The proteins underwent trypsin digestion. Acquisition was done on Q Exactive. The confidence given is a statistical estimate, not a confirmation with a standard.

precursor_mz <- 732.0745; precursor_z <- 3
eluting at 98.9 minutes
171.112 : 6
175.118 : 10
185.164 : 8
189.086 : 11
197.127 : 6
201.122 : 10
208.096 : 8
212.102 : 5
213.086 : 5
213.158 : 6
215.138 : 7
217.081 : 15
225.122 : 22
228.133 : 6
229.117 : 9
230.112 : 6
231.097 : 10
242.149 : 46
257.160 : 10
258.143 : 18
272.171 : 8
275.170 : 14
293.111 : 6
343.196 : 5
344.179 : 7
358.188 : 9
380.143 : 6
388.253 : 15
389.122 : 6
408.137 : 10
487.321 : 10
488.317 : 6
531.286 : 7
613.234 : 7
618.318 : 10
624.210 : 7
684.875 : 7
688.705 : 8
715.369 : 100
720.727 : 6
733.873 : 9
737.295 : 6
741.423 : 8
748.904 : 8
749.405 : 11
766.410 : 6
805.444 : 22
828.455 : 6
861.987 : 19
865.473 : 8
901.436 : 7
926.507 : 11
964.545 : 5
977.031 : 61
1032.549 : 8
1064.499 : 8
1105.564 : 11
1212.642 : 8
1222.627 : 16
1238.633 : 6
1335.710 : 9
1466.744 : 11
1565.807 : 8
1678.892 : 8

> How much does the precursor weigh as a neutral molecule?
The expression (m/z − 1.00728) × 3 evaluates to 2193.202 Da.

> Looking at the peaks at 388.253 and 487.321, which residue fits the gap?
The distance between the peaks is 99.068, which fits the residue mass of valine (V), 99.068.

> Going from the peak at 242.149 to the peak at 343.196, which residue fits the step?
Observed difference: 101.047. Matching residue: threonine (T). Residue mass: 101.048.

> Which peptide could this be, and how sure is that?
LQTELLQRPGVEDVEVLQK
Match confidence: secure, 99%

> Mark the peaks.
275.170 is y2, 388.253 is y3, 487.321 is y4, 1212.642 is y11, 684.875 is y12²⁺, 748.904 is y13²⁺, 805.444 is y14²⁺, 861.987 is y15²⁺, 926.507 is y16²⁺, 977.031 is y17²⁺, 242.149 is b2, 343.196 is b3, 257.160 is y2-H2O, 258.143 is y2-NH3, 1032.549 is y18-NH3²⁺, 225.122 is b2-NH3, 964.545 is b8-H2O, 344.179 is int(TEL), 749.405 is y13²⁺ iso1
Probable second peptide in the scan: SEYEDILQC[Carbamidomethyl]NNLPSSATPR (3+, m/z 732.01): 175.118 is y1, 217.081 is b2, 272.171 is y2, 380.143 is b3, 531.286 is y5, 618.318 is y6, 624.210 is b5, 715.369 is y7, 737.295 is b6, 828.455 is y8